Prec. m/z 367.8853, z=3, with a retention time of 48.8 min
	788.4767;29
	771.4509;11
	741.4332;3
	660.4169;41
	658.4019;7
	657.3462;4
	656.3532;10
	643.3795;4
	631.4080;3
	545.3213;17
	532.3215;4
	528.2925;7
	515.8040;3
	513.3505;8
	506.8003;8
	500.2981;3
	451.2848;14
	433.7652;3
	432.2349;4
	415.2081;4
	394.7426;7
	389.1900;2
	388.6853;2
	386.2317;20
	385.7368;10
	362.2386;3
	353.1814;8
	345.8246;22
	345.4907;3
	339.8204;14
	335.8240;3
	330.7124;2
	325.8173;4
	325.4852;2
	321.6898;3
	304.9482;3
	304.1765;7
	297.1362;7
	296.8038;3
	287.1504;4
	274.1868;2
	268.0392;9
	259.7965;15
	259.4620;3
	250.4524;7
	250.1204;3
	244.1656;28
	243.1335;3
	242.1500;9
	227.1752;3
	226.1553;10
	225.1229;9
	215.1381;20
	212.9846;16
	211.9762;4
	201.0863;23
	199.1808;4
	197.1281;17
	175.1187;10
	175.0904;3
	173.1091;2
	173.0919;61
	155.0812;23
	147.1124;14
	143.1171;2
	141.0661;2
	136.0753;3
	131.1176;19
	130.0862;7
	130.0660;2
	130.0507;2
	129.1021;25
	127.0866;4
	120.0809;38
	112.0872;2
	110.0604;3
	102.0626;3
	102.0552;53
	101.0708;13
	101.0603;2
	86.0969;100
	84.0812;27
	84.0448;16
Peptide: AELQFRIPK - 99%
Modifications: none
Elemental formula: C51H84N14O13
Calculated monoisotopic mass: 1100.6342 Da
Precursor error: -0.1 ppm
Share of listed intensity explained: 67%
Protein: Transglutaminase-like domain-containing protein (DPMN_165243, A0A9D4EVQ6)
Residues: 996-1004
Protein's organism: Dreissena polymorpha
Residues whose order the peaks leave open: R6-I7
Peak assignments:
imm E-18	84.0448
imm K-17	84.0812
imm L/I	86.0969
imm Q	101.0708
imm E	102.0552
imm R-17	112.0872
imm F	120.0809
y1-18	129.1021
y1-17	130.0862
y1	147.1124
a2	173.0919
b2	201.0863
EL-28 internal	215.1381
EL-18 internal	225.1229
y2-18	226.1553
LQ internal	242.1500
EL internal	243.1335
y2	244.1656
FR internal	304.1765
y5^2	330.7124
y6-17^2	386.2317
y6^2	394.7426
QFR internal	432.2349
y7^2	451.2848
y8-18^2	506.8003
y4	513.3505
y8^2	515.8040
LQFR internal	545.3213
y5	660.4169
y6-17	771.4509
y6	788.4767

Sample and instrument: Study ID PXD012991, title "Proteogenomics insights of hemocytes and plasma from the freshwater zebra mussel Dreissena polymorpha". The sample analysed here came from Dreissena polymorpha. Cleaved with trypsin. Mass spectrometer: Q Exactive.